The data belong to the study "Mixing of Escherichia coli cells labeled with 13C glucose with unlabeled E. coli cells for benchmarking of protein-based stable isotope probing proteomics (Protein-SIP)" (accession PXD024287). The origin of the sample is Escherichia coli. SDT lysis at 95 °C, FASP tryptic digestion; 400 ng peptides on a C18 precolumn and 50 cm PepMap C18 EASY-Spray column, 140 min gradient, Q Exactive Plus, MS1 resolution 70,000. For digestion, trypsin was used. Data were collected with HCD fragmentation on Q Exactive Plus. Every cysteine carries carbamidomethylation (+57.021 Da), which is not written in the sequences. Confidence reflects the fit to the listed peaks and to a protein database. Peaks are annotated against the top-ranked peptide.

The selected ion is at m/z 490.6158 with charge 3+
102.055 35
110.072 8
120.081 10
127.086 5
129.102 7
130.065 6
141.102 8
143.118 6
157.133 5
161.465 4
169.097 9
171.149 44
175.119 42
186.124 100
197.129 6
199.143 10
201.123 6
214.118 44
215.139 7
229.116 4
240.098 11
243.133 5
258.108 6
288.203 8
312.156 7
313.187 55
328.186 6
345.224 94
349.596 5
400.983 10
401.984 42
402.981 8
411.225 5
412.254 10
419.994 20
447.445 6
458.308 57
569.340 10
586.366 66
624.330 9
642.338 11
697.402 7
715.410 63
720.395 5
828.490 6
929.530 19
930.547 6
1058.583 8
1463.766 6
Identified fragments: 102.055 = imm(E) | 171.149 = internal VV-CO | 175.119 = y1 | 186.124 = a2 | 197.129 = internal TL-H2O | 199.143 = internal VV | 201.123 = internal VE-CO | 214.118 = b2 | 215.139 = internal TL | 229.116 = internal VE | 240.098 = internal EQ-H2O | 243.133 = internal LE | 258.108 = internal EQ | 288.203 = y2 | 313.187 = b3 | 328.186 = internal VVE | 345.224 = y3 | 412.254 = b4 | 458.308 = y4 | 569.340 = y5-NH3 | 586.366 = y5 | 624.330 = b6-H2O | 697.402 = y6-H2O | 715.410 = y6 | 828.490 = y7 | 1058.583 = y9
Shortlist:
#1 NVVVETLEQLGIR, 99%
Mods: none
Theoretical neutral mass: 1468.8249 Da
Precursor error: +0.4 ppm
Source protein: Thymidylate kinase (tmk, Q8X8H6)
Protein's organism: Escherichia coli